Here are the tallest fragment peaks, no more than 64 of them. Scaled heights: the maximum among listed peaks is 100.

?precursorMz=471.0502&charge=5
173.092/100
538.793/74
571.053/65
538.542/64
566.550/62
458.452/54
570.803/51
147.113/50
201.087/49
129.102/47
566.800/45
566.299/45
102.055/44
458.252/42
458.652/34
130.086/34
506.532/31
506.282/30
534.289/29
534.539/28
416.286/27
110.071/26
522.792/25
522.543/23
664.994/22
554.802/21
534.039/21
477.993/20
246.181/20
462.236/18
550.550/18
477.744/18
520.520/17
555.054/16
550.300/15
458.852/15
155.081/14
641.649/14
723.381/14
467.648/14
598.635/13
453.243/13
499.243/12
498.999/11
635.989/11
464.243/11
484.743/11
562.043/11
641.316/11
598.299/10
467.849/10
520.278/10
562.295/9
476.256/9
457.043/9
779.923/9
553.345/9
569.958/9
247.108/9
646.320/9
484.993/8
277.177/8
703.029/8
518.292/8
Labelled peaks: 102.055 is imm E; 110.071 is imm H; 129.102 is y1-18; 130.086 is y1-17; 147.113 is y1; 173.092 is a2; 201.087 is b2; 246.181 is y2; 277.177 is y5(2+); 416.286 is y4; 458.252 is p-64(5+); 458.452 is p-64(5+) isotope; 458.652 is p-64(5+) 2nd isotope; 458.852 is p-64(5+) 3rd isotope; 467.648 is p-17(5+); 467.849 is p-17(5+) isotope; 553.345 is y5; 664.994 is b17(3+); 723.381 is y12(2+); 779.923 is y13(2+)
Candidates: {"AEEHRGLLSIRYPM[+15.9949]EHGIVK": 0.90}
PTMs: oxidation on M14
Share of listed intensity explained: 39%
Taxon: Homo sapiens
Neutral mass: 2350.215 Da
Stretches of unproven order: A1-E2, E3-L7, S9-E15

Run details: Sample species: Homo sapiens. The proteins had been digested by trypsin. Precursor fragmentation: HCD.